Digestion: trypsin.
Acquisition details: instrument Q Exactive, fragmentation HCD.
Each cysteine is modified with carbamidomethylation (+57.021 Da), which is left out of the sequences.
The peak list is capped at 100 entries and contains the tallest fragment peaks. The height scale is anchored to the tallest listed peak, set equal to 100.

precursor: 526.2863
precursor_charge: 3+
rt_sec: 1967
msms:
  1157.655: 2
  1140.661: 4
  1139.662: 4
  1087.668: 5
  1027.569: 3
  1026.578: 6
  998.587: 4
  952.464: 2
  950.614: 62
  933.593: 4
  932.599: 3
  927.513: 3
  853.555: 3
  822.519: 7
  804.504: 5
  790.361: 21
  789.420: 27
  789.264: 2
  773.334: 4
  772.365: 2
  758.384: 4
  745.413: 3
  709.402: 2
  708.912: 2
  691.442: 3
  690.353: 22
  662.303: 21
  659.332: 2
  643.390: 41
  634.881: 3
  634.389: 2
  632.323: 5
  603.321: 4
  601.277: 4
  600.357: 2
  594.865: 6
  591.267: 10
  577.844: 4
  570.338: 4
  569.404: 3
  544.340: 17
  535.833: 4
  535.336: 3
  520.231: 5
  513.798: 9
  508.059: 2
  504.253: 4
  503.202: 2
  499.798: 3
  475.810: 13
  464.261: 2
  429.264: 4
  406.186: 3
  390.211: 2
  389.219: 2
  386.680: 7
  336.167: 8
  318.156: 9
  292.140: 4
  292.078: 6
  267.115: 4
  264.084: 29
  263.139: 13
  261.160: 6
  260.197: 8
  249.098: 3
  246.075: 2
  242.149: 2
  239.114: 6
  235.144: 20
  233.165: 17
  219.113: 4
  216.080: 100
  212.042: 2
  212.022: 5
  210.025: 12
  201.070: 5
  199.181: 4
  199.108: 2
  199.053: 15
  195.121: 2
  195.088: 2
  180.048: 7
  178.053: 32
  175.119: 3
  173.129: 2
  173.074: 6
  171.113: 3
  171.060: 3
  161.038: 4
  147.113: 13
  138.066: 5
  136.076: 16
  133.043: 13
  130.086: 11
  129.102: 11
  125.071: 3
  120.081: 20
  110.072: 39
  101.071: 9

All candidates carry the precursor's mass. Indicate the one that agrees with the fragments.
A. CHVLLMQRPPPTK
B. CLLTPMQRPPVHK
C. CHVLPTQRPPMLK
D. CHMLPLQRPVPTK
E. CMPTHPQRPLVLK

E (CMPTHPQRPLVLK). Ion matches (b and y): 2 for A, 2 for B, 4 for C, 2 for D and 13 for E.

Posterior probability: 0.99
Fragment ions:
101.071  imm(Q)
110.072  imm(H)
129.102  y(1)-H2O
130.086  y(1)-NH3
133.043  a(1)
147.113  y(1)
260.197  y(2)
264.084  a(2)
292.078  b(2)
318.156  internal PTH-H2O
336.167  internal PTH
429.264  y(11)+++
475.810  y(8)++
535.833  y(9)-NH3++
544.340  y(9)++
569.404  y(5)
594.865  y(10)++
634.389  y(11)-H2O++
634.881  y(11)-NH3++
643.390  y(11)++
659.332  b(11)++
708.912  y(12)++
853.555  y(7)
933.593  y(8)-NH3
950.614  y(8)
1087.668  y(9)